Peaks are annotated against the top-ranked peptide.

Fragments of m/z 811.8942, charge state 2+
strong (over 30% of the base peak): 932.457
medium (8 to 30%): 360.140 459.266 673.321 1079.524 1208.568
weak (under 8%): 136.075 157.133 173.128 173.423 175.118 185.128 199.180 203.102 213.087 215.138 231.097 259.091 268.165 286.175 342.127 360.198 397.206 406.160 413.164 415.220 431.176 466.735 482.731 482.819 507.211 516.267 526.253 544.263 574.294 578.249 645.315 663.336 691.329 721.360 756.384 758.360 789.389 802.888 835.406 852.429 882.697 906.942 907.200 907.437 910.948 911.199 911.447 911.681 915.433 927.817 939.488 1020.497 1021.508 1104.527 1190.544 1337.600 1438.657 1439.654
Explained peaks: 157.133 a2 | 175.118 y1 | 185.128 b2 | 203.102 internal TE-CO | 213.087 internal TE-H2O | 231.097 internal TE | 259.091 internal EE | 268.165 b3-H2O | 286.175 b3 | 342.127 internal TEE-H2O | 360.140 internal TEE | 360.198 y3 | 397.206 b4-H2O | 406.160 internal EEF | 415.220 b4 | 431.176 internal ATEE | 459.266 y4 | 466.735 y8 2+ | 507.211 internal TEEF | 516.267 a5 | 526.253 b5-H2O | 544.263 b5 | 574.294 y5 | 663.336 a6 | 673.321 b6-H2O | 691.329 b6 | 721.360 y6 | 802.888 p-H2O 2+ | 835.406 y7 | 915.433 y8-NH3 | 932.457 y8 | 1079.524 y9 | 1190.544 y10-H2O | 1208.568 y10 | 1337.600 y11 | 1438.657 y12 | 1439.654 y12 M+1
Shortlist:
1) LATEEFPNFDVGQR (confidence 99%)
Formula: C72H107N19O24; Precursor mass error: +0.1 ppm; Matched intensity: 79%; Backbone bonds with an ion: 11 of 13; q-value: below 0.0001; Source protein: Tex family protein (WMQ36_24735, A0ABV1DCR3); Species: Enterocloster hominis; Precursor neutral mass: 1621.774 Da; Stretches of unproven order: L1-A2, G12-Q13

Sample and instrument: Experimental condition: material: cell lysate; treatment: vehicle (DMSO); time: 4 h. enzyme=trypsin. The measurements were made on Orbitrap Fusion.